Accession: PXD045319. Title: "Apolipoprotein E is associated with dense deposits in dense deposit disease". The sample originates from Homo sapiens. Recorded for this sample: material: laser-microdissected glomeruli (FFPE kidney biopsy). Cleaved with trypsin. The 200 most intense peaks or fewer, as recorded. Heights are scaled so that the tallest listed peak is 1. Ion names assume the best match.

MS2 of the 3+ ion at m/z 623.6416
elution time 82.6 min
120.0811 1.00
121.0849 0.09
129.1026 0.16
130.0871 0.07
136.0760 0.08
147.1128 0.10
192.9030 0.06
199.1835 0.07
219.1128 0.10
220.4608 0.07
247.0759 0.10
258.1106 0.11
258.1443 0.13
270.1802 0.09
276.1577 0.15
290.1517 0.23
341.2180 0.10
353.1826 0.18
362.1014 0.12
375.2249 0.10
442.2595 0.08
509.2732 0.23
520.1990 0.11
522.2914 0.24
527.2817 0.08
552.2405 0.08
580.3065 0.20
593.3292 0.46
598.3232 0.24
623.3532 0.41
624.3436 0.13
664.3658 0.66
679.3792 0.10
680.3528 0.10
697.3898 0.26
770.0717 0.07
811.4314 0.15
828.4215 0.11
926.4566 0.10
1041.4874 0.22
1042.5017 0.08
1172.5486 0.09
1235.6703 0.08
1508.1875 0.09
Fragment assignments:
147.1128,y1 +K
276.1577,y2 +E
375.2249,y3 +V
522.2914,y4 +F
593.3292,y5 +A
664.3658,y6 +A
811.4314,y7 +F
926.4566,y8 +D
1041.4874,y9 +D
1172.5486,y10 +M
258.1106,b2 +EQ
527.2817,b4 +LK[Formyl]
598.3232,b5 +A
697.3898,b6 +V
828.4215,b7 +M
129.1026,y1-H2O
130.0871,y1-NH3
258.1443,y2-H2O
353.1826,b3-H2O
509.2732,b4-H2O
580.3065,b5-H2O
679.3792,b6-H2O
680.3528,b6-NH3
219.1128,int. FA
247.0759,int. MD
270.1802,int. LK[Formyl]
290.1517,int. FAA
341.2180,int. LK[Formyl]A
362.1014,int. MDD
120.0811,F immonium
121.0849,F immonium 13C
Best hit: EQLK[Formyl]AVMDDFAAFVEK (prob. 90%)
Precursor error: +0.2 ppm
Intensity explained: 81%
Bonds covered: 13 of 15
From protein: Albumin (ALB, P02768)
Neutral mass: 1867.903 Da
Order taken from the database: E1-Q2, L3-K4